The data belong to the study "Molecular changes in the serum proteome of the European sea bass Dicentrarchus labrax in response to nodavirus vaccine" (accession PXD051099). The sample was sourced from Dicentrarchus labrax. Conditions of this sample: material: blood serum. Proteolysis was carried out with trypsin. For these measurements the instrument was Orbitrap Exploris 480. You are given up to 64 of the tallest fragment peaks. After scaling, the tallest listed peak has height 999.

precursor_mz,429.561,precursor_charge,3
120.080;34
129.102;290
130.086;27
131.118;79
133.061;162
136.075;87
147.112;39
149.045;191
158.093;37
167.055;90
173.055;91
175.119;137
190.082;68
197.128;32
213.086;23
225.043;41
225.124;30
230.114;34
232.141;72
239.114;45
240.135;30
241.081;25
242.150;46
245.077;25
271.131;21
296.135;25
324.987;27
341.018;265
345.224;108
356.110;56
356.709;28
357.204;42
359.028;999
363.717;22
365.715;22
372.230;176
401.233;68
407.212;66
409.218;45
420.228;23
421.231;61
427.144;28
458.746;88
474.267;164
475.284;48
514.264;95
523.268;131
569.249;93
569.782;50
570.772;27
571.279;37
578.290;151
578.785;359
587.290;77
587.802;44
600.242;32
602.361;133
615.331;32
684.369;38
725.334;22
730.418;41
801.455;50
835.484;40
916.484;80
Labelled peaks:
y1 +R 175.119
y2 +G 232.141
y3 +L 345.224
y4 +E 474.267
y5 +K 602.361
y6 +Q 730.418
y6²⁺ 365.715
y7 +A 801.455
y7²⁺ 401.233
y8 +D 916.484
y8²⁺ 458.746
y9²⁺ +E 523.268
b2 +IQ 242.150
b7²⁺ 407.212
y1-NH3 158.093
y6-H2O²⁺ 356.709
y6-NH3²⁺ 357.204
y9-H2O²⁺ 514.264
y10-H2O²⁺ 578.290
y10-NH3²⁺ 578.785
b2-NH3 225.124
Peptide call: IQEDAQKELGR (prob. 99%)
Mods: none | Elemental formula: C53H91N17O20 | Backbone bonds with an ion: 9 of 10 | Protein: Complement C4B (Chido/Rodgers blood group) (LOC127366977, A0A8C4ES51) | Organism: Dicentrarchus labrax | Measured neutral mass: 1285.661 Da